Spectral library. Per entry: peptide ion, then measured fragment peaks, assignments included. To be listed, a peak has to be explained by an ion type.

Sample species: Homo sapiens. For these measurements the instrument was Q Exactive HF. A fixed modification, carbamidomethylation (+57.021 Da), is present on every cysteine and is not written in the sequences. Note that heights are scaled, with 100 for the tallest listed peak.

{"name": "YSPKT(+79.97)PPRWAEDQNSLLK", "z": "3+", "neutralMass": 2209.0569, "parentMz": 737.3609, "ms2": [[101.071, 7, "imm Q"], [129.102, 65, "y1-18"], [130.086, 21, "y1-17"], [136.076, 50, "imm Y"], [147.113, 37, "y1"], [223.108, 38, "a2"], [226.155, 53, "int(PK)"], [251.103, 12, "b2"], [260.197, 21, "y2"], [460.314, 7, "y4"], [559.287, 16, "b5-98"], [653.995, 27, "y16(3+)"], [683.004, 12, "y17(3+)"], [702.414, 8, "y6"], [704.699, 8, "precursor-98(3+)"], [728.880, 7, "y12(2+)"], [768.891, 7, "y13-17(2+)"], [777.408, 100, "y13(2+)"], [818.926, 49, "y14-98(2+)"], [882.970, 7, "y15-98(2+)"], [931.500, 20, "y16-98(2+)"], [980.488, 7, "y16(2+)"]]}
Estimated probability: 0.99